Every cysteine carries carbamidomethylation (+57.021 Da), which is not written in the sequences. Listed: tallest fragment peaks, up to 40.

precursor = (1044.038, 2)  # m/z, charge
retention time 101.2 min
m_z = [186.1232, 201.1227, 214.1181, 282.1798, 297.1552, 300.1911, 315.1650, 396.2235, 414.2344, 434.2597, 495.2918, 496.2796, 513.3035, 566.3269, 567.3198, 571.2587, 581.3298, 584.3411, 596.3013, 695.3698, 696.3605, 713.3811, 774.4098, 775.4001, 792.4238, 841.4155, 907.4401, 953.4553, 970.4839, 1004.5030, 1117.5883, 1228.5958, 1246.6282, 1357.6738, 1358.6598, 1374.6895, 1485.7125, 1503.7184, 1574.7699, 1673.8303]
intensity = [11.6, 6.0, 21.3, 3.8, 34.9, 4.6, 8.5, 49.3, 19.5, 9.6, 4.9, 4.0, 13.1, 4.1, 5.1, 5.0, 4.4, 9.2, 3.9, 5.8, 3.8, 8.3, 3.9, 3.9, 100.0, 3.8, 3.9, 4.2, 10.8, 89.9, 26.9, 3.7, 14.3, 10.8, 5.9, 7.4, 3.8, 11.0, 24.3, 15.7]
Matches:
  NVTVVAEQELPDPNFSTVK [confident, 99%]
Modifications: none | Formula: C92H147N23O32 | Monoisotopic mass: 2086.0582 Da | Explained intensity: 96% | Species: Bacillus atrophaeus | Measured neutral mass: 2086.061 Da | Order not shown by the fragments: N1-V2, S16-K19
Peak identities:
mz,ion
434.2597,y4
581.3298,y5
695.3698,y6
792.4238,y7
907.4401,y8
1004.5030,y9
1117.5883,y10
1246.6282,y11
1374.6895,y12
1503.7184,y13
1574.7699,y14
1673.8303,y15
214.1181,b2
315.1650,b3
414.2344,b4
513.3035,b5
584.3411,b6
713.3811,b7
970.4839,b9
774.4098,y7-18
775.4001,y7-17
1357.6738,y12-17
1485.7125,y13-18
297.1552,b3-18
396.2235,b4-18
495.2918,b5-18
496.2796,b5-17
566.3269,b6-18
567.3198,b6-17
696.3605,b7-17
953.4553,b9-17
186.1232,a2
201.1227,int(VT)
282.1798,int(VTV-18)
300.1911,int(VTV)

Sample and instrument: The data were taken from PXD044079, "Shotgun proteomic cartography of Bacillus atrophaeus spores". The sample originates from Bacillus atrophaeus ATCC 9372. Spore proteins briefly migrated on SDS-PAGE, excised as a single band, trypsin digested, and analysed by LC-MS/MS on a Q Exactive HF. The protease here was trypsin. The measurements were made on Q Exactive HF.